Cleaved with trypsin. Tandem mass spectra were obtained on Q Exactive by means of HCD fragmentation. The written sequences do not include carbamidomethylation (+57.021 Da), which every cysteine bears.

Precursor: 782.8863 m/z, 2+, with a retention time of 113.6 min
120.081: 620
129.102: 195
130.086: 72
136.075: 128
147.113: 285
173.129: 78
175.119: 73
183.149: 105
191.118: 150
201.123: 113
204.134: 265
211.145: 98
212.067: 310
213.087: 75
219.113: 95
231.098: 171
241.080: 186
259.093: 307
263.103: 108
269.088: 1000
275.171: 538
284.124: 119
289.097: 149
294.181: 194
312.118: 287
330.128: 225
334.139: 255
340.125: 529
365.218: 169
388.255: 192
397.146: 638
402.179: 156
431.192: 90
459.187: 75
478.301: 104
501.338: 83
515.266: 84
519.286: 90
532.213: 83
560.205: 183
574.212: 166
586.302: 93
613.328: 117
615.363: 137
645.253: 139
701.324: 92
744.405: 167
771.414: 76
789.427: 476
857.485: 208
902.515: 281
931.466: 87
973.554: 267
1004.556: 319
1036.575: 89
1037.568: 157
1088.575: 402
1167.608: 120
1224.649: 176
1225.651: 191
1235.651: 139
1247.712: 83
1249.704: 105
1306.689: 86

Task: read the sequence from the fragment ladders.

The precursor at m/z 782.8863, charge 2+, has a neutral mass of 1563.758 Da.

Stepping through the y ions from the C-terminus, beginning from water plus a proton (19.018):
y1 147.113: +128.095 = K
y2 204.134: +57.021 = G
y3 275.171: +71.037 = A
y4 388.255: +113.084 = L/I
y5 501.338: +113.083 = L/I
y7 789.427: +288.089 = possibly C(+57.02) + Q
y8 902.515: +113.088 = L/I
y9 973.554: +71.039 = A
y10 1088.575: +115.021 = D
y11 1235.651: +147.076 = F
y12 1306.689: +71.038 = A
Beyond the last y ion, up to the whole peptide (MH+): 258.08 = possibly E + E

Here is the b series, read from the N-terminus and starting from a proton (1.007):
b2 259.093: +258.086 = possibly E + E
b3 330.128: +71.035 = A

These steps get as far as {258.086}AFDAL{288.089}LLAGK, leaving the gaps open. Read L as L or I.

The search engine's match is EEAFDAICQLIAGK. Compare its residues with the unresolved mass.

EE weighs 258.085, for the gap of 258.086.
C[Carbamidomethyl]Q weighs 288.089, for the gap of 288.089.
The whole peptide comes to 1563.760 Da, against 1563.758 measured.

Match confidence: 0.99
Assigned peaks: 147.113 -> y1 | 204.134 -> y2 | 275.171 -> y3 | 388.255 -> y4 | 501.338 -> y5 | 789.427 -> y7 | 902.515 -> y8 | 973.554 -> y9 | 1088.575 -> y10 | 1235.651 -> y11 | 1306.689 -> y12 | 259.093 -> b2 | 330.128 -> b3 | 129.102 -> y1-H2O | 130.086 -> y1-NH3 | 241.080 -> b2-H2O | 312.118 -> b3-H2O | 459.187 -> b4-H2O | 574.212 -> b5-H2O | 645.253 -> b6-H2O | 231.098 -> a2 | 191.118 -> int(AF-CO) | 219.113 -> int(AF) | 263.103 -> int(FD) | 289.097 -> int(CQ) | 334.139 -> int(AFD) | 402.179 -> int(ICQ) | 515.266 -> int(ICQL) | 120.081 -> imm(F)